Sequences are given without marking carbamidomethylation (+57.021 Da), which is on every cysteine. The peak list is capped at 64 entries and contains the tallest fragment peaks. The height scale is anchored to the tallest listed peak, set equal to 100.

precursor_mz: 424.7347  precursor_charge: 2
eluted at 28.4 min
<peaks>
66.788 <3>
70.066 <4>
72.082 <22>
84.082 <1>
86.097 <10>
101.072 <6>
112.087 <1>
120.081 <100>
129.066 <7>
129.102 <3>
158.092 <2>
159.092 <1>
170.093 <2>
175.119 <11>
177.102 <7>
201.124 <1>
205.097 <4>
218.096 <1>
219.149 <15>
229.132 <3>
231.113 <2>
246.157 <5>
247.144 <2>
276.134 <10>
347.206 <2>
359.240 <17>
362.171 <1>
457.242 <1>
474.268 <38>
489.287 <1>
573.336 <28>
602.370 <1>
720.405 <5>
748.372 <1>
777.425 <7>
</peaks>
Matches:
1) AGFVDIAR | near certain, 99%
Calculated monoisotopic mass: 847.4552 Da
Cleavages seen: 7 of 7
From protein: Conserved domain protein (MXAN_0751, Q1DEA6)
Residues: 225-232
Precursor neutral mass: 847.455 Da
Fragment assignments: F immonium = 120.081 | y(4) = 474.268 | y(5) = 573.336 | V immonium = 72.082 | y(3) = 359.240 | int FV-CO = 219.149 | y(1) = 175.119 | L/I immonium = 86.097 | b(3) = 276.134 | int GF-CO = 177.102 | b(2) = 129.066 | y(7) = 777.425 | a(2) = 101.072 | y(6) = 720.405 | y(2) = 246.157 | int GF = 205.097 | y(2)-NH3 = 229.132 | int FV = 247.144 | y(1)-NH3 = 158.092 | int FVD = 362.171 | y(4)-NH3 = 457.242 | R-NH3 immonium = 112.087

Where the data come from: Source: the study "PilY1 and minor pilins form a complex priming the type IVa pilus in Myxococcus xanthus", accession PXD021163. The sample comes from Myxococcus xanthus DK 1622. Sample details: strain: DK1622 derivative. The protease here was trypsin. The instrument in this experiment was Q Exactive.